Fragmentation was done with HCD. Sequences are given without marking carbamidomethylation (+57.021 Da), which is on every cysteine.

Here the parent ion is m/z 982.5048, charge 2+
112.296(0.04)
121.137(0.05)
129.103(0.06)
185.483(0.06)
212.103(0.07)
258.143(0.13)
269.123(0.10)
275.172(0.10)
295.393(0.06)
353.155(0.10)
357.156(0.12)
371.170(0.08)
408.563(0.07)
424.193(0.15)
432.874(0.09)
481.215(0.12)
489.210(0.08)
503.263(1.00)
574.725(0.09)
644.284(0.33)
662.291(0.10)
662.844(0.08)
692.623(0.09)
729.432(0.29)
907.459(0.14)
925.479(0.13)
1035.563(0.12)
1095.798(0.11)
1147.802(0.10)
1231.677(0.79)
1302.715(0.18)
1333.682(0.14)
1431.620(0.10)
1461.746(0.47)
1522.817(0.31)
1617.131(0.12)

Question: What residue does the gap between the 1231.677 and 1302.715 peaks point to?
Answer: The distance between the peaks is 71.038, which fits the residue mass of alanine (A), 71.037.

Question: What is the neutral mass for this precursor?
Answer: 1962.995 Da = 2 × (m/z − 1.00728).

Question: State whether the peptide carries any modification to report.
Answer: Nope.

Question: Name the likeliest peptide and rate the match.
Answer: GGAGGAAGYAPVKYIQPMQK (99%)

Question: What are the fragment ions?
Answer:
y2: 275.17
y4: 503.26
y7: 907.46
y8: 1035.56
y10: 1231.68
y11: 1302.72
y13: 1522.82
y18++: 925.48
b6: 371.17
b9: 662.29
b15: 1333.68
b16: 1461.75
y1-H2O: 129.10
y2-NH3: 258.14
b6-H2O: 353.16
b7-H2O: 424.19
b8-H2O: 481.22
b9-H2O: 644.28
internal QPM: 357.16
internal PVKYIQ: 729.43

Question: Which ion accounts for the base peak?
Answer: m/z 503.263 is labelled y4, which refers to the last 4 residues (PMQK), charge 1+.

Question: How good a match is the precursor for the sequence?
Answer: Against the calculated m/z of 982.5066, the error is -1.8 ppm.

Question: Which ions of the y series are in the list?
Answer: y2, y4, y7, y8, y10, y11, y13 and y18.

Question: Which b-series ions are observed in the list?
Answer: b6, b9, b15 and b16.